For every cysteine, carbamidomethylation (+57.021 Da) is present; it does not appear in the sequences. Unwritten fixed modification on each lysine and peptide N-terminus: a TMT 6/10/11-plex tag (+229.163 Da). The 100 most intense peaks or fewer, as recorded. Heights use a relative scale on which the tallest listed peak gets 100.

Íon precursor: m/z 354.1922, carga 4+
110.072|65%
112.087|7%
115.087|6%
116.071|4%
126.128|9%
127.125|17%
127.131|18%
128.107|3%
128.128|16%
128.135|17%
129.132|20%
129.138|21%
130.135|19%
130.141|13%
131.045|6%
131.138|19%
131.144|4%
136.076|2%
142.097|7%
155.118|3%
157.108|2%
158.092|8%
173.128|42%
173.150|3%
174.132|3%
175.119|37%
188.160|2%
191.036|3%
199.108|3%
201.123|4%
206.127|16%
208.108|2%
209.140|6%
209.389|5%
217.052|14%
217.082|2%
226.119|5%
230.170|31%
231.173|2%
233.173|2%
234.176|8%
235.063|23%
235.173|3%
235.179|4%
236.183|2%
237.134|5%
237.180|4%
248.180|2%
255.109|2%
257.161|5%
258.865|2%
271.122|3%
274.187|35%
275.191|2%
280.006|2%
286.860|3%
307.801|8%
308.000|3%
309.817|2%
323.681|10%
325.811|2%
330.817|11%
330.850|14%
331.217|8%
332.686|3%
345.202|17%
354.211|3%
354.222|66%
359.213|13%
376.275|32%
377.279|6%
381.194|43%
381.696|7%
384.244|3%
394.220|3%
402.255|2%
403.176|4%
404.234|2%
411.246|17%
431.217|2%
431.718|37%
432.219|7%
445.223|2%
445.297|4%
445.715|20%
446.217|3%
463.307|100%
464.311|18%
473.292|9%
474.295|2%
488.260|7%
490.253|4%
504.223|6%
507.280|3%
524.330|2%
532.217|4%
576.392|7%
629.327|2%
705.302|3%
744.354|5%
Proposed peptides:
* EMRDELHVR (confidence 99%)
Chemical formula: C56[13C]4H101N18[15N]O18S
Theoretical neutral mass: 1412.7397 Da
Error: -0.0 ppm
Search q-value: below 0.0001
From protein: E3 UFM1-protein ligase 1 (UFL1, O94874)
Precursor neutral mass: 1412.740 Da
Peak assignments: immonium H = 110.072 | immonium R-NH3 = 112.087 | reporter = 126.128 | reporter = 127.125 | reporter = 127.131 | reporter = 128.128 | reporter = 128.135 | reporter = 129.132 | reporter = 129.138 | reporter = 130.135 | reporter = 130.141 | reporter = 131.138 | reporter = 131.144 | y1-H2O = 157.108 | y1-NH3 = 158.092 | y1 = 175.119 | y3(2+) = 206.127 | cleaved tag = 230.170 | cleaved tag isotope = 231.173 | y2-NH3 = 257.161 | y2 = 274.187 | y2 isotope = 275.191 | b3(2+) = 323.681 | a1 = 331.217 | b1 = 359.213 | b4(2+) = 381.194 | b4(2+) isotope = 381.696 | y3-NH3 = 394.220 | internal-MRD = 403.176 | y3 = 411.246 | b5(2+) = 445.715 | b5(2+) isotope = 446.217 | b2 = 490.253 | y4 = 524.330 | internal-MRDE = 532.217 | b3-NH3 = 629.327 | b4-NH3 = 744.354

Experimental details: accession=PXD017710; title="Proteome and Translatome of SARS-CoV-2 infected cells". Sample organism: Homo sapiens. Sample conditions: run type: fraction series; material: cells; fraction: 2. The enzyme used for digestion was trypsin. Tandem mass spectra were obtained on Q Exactive HF by means of HCD fragmentation.